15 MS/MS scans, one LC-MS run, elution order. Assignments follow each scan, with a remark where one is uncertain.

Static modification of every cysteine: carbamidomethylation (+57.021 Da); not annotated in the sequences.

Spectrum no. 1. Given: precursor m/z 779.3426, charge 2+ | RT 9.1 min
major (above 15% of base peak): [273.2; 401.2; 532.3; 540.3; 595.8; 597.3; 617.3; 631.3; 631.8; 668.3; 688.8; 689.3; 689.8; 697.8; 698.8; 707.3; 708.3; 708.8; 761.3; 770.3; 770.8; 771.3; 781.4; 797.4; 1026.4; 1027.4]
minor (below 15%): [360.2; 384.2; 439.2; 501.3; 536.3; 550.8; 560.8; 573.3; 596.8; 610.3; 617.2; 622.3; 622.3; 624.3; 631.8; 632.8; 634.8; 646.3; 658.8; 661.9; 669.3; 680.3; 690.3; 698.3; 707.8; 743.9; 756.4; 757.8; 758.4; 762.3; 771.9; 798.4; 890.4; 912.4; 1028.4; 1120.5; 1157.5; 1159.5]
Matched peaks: 439.2 y4, 540.3 y5, 668.3 y6, 797.4 y7, 912.4 y8, 1026.4 y9, 1157.5 y10, 707.3 y12++, 273.2 b3, 401.2 b4, 532.3 b5, 646.3 b6, 761.3 b7, 890.4 b8, 595.8 b11++, 631.3 b12++, 688.8 b13++, 384.2 b4-NH3, 622.3 b12-H2O++, 770.3 precursor-H2O++, 669.3 y6 M+1, 762.3 b7 M+1, 798.4 y7 M+1
Suggested sequence: SGKQMNDEKTAADY [almost certain]
Formula: C63H100N18O26S; Precursor mass error: -4.5 ppm; From protein: Ubiquitin-like protein NEDD8 (NEDD8, Q15843); Observed mass: 1556.671 Da

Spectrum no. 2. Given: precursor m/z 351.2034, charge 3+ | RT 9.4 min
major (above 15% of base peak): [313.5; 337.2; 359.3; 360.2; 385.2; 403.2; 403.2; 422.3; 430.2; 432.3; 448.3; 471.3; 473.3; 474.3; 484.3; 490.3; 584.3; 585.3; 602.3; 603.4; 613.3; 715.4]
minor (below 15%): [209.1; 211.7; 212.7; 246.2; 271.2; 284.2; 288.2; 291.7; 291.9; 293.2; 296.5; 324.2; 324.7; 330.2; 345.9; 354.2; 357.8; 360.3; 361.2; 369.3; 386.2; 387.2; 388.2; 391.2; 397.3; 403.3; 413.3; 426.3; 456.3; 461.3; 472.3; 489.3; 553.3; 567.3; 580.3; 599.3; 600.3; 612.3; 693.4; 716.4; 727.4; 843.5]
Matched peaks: 288.2 y2, 359.3 y3, 473.3 y4, 602.3 y5, 715.4 y6, 843.5 y7, 422.3 y7++, 209.1 b2, 337.2 b3, 693.4 b6, 271.2 y2-NH3, 456.3 y4-NH3, 413.3 y7-H2O++, 432.3 b4-H2O, 474.3 y4 M+1, 603.4 y5 M+1, 716.4 y6 M+1
Suggested sequence: HAKLENARL [almost certain]
Formula: C45H78N16O13; Precursor mass error: -4.8 ppm; From protein: Lamin-B1 (LMNB1, P20700); Observed mass: 1050.588 Da

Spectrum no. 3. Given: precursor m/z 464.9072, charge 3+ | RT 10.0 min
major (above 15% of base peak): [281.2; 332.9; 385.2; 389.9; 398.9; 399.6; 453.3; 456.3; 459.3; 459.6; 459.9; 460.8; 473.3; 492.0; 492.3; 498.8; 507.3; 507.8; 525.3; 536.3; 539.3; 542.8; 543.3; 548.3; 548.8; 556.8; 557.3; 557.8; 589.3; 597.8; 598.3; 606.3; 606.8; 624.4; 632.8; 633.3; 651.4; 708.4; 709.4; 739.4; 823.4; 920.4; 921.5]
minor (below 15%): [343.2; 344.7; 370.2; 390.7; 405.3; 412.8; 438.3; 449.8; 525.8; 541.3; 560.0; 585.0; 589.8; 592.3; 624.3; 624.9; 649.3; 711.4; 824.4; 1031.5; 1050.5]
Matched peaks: 281.2 y2, 536.3 y4, 651.4 y5, 708.4 y6, 823.4 y7, 920.4 y8, 525.3 y9++, 589.3 y10++, 632.8 y11++, 473.3 b4, 343.2 b6++, 507.3 b9++, 556.8 b10++, 606.3 b11++, 456.3 b4-NH3, 459.3 precursor-H2O+++, 709.4 y6 M+1, 824.4 y7 M+1, 921.5 y8 M+1
Suggested sequence: KSKEPDGDRVVY [almost certain]
Formula: C60H97N17O21; Precursor mass error: -3.4 ppm; From protein: CB1 cannabinoid receptor-interacting protein 1 (CNRIP1, Q96F85); Observed mass: 1391.700 Da

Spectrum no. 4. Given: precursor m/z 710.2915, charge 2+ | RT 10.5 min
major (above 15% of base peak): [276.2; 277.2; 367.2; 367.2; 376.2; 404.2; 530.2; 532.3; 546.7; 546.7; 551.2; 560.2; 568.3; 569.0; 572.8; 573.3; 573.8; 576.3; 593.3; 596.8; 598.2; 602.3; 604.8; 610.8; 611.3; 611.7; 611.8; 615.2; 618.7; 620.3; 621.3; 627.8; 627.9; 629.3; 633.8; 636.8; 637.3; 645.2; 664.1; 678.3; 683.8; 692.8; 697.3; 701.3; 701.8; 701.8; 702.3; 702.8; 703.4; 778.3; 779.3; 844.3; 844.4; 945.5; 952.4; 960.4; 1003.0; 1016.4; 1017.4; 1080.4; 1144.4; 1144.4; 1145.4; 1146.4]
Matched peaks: 367.2 y3, 568.3 y5, 697.3 y6, 844.4 y7, 1016.4 y9, 1144.4 y10, 572.8 y10++, 636.8 y11++, 276.2 b2, 404.2 b3, 576.3 b5, 551.2 y5-NH3, 376.2 a3, 701.3 precursor-H2O++
Suggested sequence: FQQGDM[Oxidation]ESNGKY [almost certain]
Formula: C59H86N16O23S; Precursor mass error: -6.2 ppm; From protein: Glucose-6-phosphate isomerase (GPI, P06744); Observed mass: 1418.568 Da

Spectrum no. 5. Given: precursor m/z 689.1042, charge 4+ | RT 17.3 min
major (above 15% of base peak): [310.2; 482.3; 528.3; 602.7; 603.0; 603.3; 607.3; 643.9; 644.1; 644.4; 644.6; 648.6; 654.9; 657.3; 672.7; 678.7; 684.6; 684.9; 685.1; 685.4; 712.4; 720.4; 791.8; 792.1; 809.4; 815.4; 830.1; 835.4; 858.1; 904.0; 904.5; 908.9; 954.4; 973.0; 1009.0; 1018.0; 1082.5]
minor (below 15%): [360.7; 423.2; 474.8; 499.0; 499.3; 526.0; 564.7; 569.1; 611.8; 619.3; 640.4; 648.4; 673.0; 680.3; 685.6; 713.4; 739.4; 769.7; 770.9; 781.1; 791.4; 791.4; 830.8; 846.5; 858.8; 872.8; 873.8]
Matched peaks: 310.2 y2, 482.3 y4, 619.3 y5, 720.4 y6, 835.4 y7, 908.9 y16++, 973.0 y17++, 528.3 b4, 809.4 b7, 603.0 b16+++, 607.3 b5-H2O, 791.4 b7-H2O, 640.4 b11++ or b17+++, 791.8 y21+++ or b21+++, 684.9 precursor-H2O++++
Suggested sequence: HKDFPIAKGERQSPVDIDTHTAKY [almost certain]
Formula: C122H189N35O38; Precursor mass error: -2.0 ppm; From protein: Carbonic anhydrase 2 (CA2, P00918); Observed mass: 2752.388 Da

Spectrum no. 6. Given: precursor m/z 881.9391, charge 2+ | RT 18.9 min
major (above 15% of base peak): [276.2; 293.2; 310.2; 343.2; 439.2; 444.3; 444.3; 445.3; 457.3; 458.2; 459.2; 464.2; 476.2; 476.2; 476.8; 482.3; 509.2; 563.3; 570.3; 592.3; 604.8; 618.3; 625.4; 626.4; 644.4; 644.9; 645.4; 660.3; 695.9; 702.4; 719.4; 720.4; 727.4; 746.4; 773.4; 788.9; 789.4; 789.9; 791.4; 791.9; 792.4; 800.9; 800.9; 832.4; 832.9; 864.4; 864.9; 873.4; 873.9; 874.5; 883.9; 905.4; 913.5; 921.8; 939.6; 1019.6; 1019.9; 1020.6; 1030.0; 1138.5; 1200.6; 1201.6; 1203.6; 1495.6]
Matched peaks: 310.2 y2, 457.3 y3, 625.4 y5, 1200.6 y10, 644.4 y11++, 788.9 y14++, 476.2 b5, 563.3 b6, 660.3 b7, 913.5 b9, 1138.5 b11, 618.3 b12++, 727.4 b14++, 791.4 b15++, 293.2 y2-NH3, 439.2 y3-H2O, 343.2 b4-H2O, 832.4 y7-H2O or y15++, 626.4 y5 M+1
Suggested sequence: VSSSDSPPRPQPAFKY [almost certain]
Formula: C79H119N21O25; Precursor mass error: -2.8 ppm; From protein: Reticulon-4 (RTN4, Q9NQC3); Observed mass: 1761.864 Da

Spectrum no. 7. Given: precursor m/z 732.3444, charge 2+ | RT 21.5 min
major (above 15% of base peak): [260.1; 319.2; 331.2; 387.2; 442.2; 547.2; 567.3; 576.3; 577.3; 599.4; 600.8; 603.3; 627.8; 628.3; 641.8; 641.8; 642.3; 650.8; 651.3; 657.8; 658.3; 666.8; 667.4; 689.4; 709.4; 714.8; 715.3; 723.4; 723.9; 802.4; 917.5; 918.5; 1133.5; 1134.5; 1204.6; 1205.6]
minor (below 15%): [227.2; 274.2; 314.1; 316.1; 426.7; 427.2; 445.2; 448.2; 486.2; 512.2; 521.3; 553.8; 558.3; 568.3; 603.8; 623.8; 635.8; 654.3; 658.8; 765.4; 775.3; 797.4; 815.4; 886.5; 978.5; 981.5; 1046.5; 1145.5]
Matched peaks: 319.2 y2, 448.2 y3, 576.3 y4, 689.4 y5, 802.4 y6, 917.5 y7, 1046.5 y8, 1133.5 y9, 567.3 y9++, 1204.6 y10, 666.8 y11++, 260.1 b2, 331.2 b3, 547.2 b5, 775.3 b7, 1145.5 b10, 314.1 b3-NH3, 558.3 y4-H2O or y9-H2O++, 723.4 precursor-H2O++, 577.3 y4 M+1, 918.5 y7 M+1, 1134.5 y9 M+1, 1205.6 y10 M+1
Suggested sequence: MQASEDLLKEHY [almost certain]
Formula: C63H98N16O22S; Precursor mass error: -1.4 ppm; Observed mass: 1462.674 Da

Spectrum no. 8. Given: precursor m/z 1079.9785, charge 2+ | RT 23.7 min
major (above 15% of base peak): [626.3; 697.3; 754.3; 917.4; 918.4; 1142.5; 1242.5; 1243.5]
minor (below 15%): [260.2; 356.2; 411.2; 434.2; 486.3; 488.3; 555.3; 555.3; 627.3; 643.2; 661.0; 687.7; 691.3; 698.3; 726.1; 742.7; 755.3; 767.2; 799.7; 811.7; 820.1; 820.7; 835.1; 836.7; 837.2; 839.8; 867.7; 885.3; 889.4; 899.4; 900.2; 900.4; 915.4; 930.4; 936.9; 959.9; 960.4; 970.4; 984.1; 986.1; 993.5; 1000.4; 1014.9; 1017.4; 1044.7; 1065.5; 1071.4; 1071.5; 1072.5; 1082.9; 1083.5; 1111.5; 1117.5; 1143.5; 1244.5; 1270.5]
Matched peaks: 260.2 y2, 889.4 y7, 960.4 y8, 1017.4 y9, 1242.5 y12, 555.3 b6, 626.3 b7, 697.3 b8, 754.3 b9, 917.4 b10, 1142.5 b13, 1270.5 b15, 1000.4 y9-NH3, 899.4 b10-H2O, 698.3 b8 M+1, 755.3 b9 M+1, 900.2 b10-H2O M+1, 918.4 b10 M+1, 1143.5 b13 M+1, 1243.5 y12 M+1
Suggested sequence: GSPSPEAAGYPGAGAEDEQQQL [almost certain]
Formula: C90H135N25O37; Precursor mass error: -1.2 ppm; From protein: Protein MTSS 2 (MTSS2, Q765P7); Observed mass: 2157.942 Da

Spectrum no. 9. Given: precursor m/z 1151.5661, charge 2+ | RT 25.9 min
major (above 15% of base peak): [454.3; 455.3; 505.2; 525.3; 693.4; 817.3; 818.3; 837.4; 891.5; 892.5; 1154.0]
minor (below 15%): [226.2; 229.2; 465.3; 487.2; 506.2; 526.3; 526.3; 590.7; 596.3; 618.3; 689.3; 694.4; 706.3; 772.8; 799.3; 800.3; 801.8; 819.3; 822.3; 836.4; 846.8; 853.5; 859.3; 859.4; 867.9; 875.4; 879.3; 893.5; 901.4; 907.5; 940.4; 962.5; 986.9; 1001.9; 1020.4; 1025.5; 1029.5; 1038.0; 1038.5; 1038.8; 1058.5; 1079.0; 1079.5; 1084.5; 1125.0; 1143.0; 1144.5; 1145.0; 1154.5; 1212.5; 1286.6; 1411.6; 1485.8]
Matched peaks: 229.2 y2, 454.3 y4, 525.3 y5, 596.3 y6, 693.4 y7, 891.5 y9, 962.5 y10, 1485.8 y15, 505.2 b6, 689.3 b8, 817.3 b9, 1084.5 b12, 1212.5 b13, 1411.6 b15, 487.2 b6-H2O, 799.3 b9-H2O, 455.3 y4 M+1, 506.2 b6 M+1, 526.3 y5 M+1, 694.4 y7 M+1, 818.3 b9 M+1, 892.5 y9 M+1
Suggested sequence: SGGSSEPSQPAVQQAPTPAAPQPL [almost certain]
Formula: C98H156N28O36; Precursor mass error: -2.6 ppm; From protein: Coiled-coil-helix-coiled-coil-helix domain-containing protein 10, mitochondrial (CHCHD10, Q8WYQ3); Observed mass: 2301.118 Da

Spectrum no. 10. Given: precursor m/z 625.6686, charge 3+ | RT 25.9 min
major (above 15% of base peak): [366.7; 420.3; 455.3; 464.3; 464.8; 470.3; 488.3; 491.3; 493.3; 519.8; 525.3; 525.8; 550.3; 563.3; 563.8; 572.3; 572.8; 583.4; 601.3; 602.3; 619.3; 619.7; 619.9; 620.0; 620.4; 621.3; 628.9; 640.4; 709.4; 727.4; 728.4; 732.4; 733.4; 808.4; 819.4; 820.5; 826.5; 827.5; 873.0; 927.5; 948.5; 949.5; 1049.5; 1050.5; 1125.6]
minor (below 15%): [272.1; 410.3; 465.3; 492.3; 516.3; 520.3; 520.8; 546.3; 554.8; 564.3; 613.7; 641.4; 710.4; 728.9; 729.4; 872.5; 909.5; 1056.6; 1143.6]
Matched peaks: 420.3 y3, 491.3 y4, 619.3 y5, 732.4 y6, 366.7 y6++, 819.4 y7, 410.3 y7++, 948.5 y8, 1049.5 y9, 525.3 y9++, 470.3 b4, 583.4 b5, 640.4 b6, 727.4 b7, 826.5 b8, 927.5 b9, 464.3 b9++, 1056.6 b10, 1143.6 b11, 572.3 b11++, 628.9 b12++, 808.4 b15++, 872.5 b16++, 601.3 y5-H2O, 602.3 y5-NH3, 709.4 b7-H2O, 909.5 b9-H2O, 455.3 b9-H2O++, 519.8 b10-H2O++, 1125.6 b11-H2O, 563.3 b11-H2O++, 492.3 y4 M+1, 733.4 y6 M+1, 820.5 y7 M+1, 827.5 b8 M+1, 949.5 y8 M+1, 1050.5 y9 M+1
Suggested sequence: KVNQIGSVTESIQACKL [about even]; KVNQIGSVTESLQACKL [about even]
The sequence fits with Ile and with Leu.
Observed mass: 1873.984 Da

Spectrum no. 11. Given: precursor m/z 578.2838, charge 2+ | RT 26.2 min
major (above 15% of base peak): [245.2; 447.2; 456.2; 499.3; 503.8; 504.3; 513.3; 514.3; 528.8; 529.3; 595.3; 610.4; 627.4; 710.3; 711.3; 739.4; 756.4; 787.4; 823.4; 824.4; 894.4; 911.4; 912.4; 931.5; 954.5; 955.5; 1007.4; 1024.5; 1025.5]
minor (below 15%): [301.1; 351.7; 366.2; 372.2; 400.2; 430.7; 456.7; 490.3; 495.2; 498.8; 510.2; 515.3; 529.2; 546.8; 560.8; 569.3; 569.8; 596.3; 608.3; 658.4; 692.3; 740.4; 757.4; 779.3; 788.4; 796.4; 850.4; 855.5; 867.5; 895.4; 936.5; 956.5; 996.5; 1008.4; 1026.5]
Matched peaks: 245.2 y2, 610.4 y5, 739.4 y6, 867.5 y7, 954.5 y8, 796.4 b7, 911.4 b8, 1024.5 b9, 850.4 y7-NH3, 936.5 y8-H2O, 400.2 b4-NH3, 779.3 b7-NH3, 894.4 b8-NH3, 1007.4 b9-NH3, 996.5 a9, 569.3 precursor-H2O++, 740.4 y6 M+1, 895.4 b8-NH3 M+1, 912.4 b8 M+1, 955.5 y8 M+1, 1008.4 b9-NH3 M+1, 1025.5 b9 M+1
Suggested sequence: SNSQEHLDLL [almost certain]
Formula: C48H78N14O19; Precursor mass error: -3.2 ppm; From protein: Interphotoreceptor matrix proteoglycan 1 (IMPG1, Q17R60); Observed mass: 1154.553 Da

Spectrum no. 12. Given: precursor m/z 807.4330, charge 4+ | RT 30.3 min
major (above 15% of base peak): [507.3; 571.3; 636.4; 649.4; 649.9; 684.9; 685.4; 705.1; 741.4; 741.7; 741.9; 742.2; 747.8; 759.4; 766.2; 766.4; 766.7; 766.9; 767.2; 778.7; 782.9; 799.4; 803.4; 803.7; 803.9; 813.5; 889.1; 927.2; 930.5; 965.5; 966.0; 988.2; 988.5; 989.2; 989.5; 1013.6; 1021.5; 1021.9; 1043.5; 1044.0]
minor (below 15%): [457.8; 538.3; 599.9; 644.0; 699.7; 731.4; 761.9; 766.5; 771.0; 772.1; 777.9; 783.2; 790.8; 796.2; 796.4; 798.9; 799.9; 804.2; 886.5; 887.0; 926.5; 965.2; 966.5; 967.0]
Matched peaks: 965.5 y19++, 457.8 b9++, 1013.6 b10, 507.3 b10++, 571.3 b11++, 599.9 b12++, 649.4 b13++, 684.9 b14++, 777.9 b16++, 813.5 b17++, 705.1 b21+++, 1021.5 b31+++, 886.5 y17++ or a9, 1043.5 y21++ or y31+++
Suggested sequence: VGSKTREGVVQGVASVAEKTKEQASHLGGAVF [almost certain]
Formula: C139H232N42O46; Precursor mass error: -2.4 ppm; From protein: Beta-synuclein (SNCB, Q16143); Observed mass: 3225.703 Da

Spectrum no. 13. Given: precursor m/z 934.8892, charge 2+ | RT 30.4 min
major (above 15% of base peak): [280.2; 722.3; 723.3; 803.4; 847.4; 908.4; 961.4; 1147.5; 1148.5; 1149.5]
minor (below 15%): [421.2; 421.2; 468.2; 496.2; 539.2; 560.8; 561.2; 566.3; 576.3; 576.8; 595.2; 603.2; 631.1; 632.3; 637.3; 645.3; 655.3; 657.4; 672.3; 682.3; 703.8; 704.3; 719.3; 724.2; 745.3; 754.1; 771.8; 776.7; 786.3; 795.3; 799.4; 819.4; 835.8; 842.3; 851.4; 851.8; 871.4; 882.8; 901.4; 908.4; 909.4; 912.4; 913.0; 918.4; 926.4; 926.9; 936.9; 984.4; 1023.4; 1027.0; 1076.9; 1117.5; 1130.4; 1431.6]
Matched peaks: 280.2 y2, 496.2 y4, 722.3 y6, 908.4 y7, 421.2 b3, 632.3 b5, 719.3 b6, 847.4 b7, 961.4 b8, 1147.5 b9, 704.3 y6-H2O, 1431.6 y12-NH3, 1130.4 b9-NH3, 819.4 a7, 1148.5 b9 M+1
Suggested sequence: QEYPNSQNWPEDTNF [almost certain]
Formula: C82H109N21O30; Precursor mass error: -0.6 ppm; From protein: Microtubule-associated protein 4 (MAP4, P27816); Observed mass: 1867.764 Da

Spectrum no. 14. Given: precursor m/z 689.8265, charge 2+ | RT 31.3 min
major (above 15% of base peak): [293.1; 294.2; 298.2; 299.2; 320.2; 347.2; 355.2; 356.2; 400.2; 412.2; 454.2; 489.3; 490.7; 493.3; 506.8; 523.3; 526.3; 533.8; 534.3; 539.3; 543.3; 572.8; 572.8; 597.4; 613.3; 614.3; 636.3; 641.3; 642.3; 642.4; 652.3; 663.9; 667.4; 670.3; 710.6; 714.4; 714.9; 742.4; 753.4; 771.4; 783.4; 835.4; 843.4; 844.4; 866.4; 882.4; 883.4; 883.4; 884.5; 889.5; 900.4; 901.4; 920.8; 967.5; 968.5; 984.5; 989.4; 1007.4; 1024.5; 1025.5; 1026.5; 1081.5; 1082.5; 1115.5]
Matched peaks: 412.2 y3, 753.4 y6, 1024.5 y9, 1081.5 y10, 298.2 b3, 355.2 b4, 539.3 b6, 967.5 b10, 493.3 y4-H2O, 1007.4 y9-NH3, 356.2 b4 M+1, 968.5 b10 M+1, 1025.5 y9 M+1, 1082.5 y10 M+1
Suggested sequence: [Acetyl]-AALGPSSQNVTEY [highly likely]
Formula: C59H91N15O23; Precursor mass error: -2.0 ppm; From protein: General transcription factor IIF subunit 1 (GTF2F1, P35269); Observed mass: 1377.638 Da

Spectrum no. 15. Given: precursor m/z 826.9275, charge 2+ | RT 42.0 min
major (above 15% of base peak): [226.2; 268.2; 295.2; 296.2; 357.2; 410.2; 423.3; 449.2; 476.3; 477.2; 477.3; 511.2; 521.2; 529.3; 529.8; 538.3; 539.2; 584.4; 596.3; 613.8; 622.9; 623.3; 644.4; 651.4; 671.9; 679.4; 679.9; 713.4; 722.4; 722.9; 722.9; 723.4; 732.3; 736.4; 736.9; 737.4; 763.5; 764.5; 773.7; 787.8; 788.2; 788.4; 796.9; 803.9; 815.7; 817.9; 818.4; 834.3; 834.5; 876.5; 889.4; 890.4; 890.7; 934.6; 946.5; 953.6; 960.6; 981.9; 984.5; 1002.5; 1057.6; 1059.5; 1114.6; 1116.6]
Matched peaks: 423.3 y3, 538.3 y4, 651.4 y5, 764.5 y6, 960.6 y8, 1057.6 y9, 529.3 y9++, 1114.6 y10, 410.2 b3, 539.2 b4, 596.3 b5, 889.4 b8, 1002.5 b9, 736.4 b13++, 984.5 b9-H2O, 511.2 a4, 295.2 y2 or b2, 521.2 b4-H2O or y4-NH3, 679.9 y12++ or b12++, 817.9 precursor-H2O++, 890.4 b8 M+1
Suggested sequence: FFDEGPPVLLDKIY [almost certain]
Formula: C81H117N15O22; Precursor mass error: -5.6 ppm; From protein: Retinol-binding protein 3 (RBP3, P10745); Observed mass: 1651.840 Da

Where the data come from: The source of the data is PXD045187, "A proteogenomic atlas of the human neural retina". The sample is from Homo sapiens. Recorded for this sample: material: neural retina; clinical group: healthy (no visual impairment). The peptides result from digestion with chymotrypsin. Acquisition was done on timsTOF Pro 2. Fragment tolerance: 0.5 m/z.